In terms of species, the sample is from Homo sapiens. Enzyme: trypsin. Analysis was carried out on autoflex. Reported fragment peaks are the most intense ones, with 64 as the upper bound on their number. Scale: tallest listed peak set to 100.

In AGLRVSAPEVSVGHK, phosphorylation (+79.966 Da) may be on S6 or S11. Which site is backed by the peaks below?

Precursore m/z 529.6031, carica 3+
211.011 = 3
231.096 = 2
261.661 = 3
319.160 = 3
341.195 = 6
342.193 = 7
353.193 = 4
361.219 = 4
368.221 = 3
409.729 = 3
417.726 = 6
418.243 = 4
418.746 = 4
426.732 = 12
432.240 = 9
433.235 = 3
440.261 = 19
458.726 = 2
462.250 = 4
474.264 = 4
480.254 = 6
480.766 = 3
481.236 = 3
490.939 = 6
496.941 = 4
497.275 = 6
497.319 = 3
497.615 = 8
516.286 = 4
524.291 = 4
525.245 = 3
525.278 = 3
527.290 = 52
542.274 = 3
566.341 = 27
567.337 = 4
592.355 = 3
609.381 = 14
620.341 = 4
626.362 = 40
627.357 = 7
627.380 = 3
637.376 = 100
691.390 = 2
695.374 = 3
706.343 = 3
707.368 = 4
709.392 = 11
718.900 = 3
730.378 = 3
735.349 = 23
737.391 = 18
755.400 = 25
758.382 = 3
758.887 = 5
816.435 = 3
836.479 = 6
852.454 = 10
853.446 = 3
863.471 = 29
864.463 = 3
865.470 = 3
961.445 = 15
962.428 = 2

With the modification at S6, the peptide reads AGLRVS[Phospho]APEVSVGHK. Looking at y5 at 527.290, y6 at 626.362 and y7 at 755.400, the match is with S6, not with S11.

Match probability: 99%
Peaks accounted for:
341.20: y3
417.73: y8-18^2+
426.73: y8^2+
432.24: b9-98^2+
440.26: y4
462.25: y9^2+
481.24: b9^2+
496.94: p-98^3+
497.28: p-98^3+ isotope
497.32: b5
527.29: y5
566.34: b6-98
626.36: y6
637.38: b7-98
709.39: y14-98^2+
735.35: b7
737.39: y7-18
755.40: y7
758.38: y14^2+
852.45: y8
863.47: b9-98
961.45: b9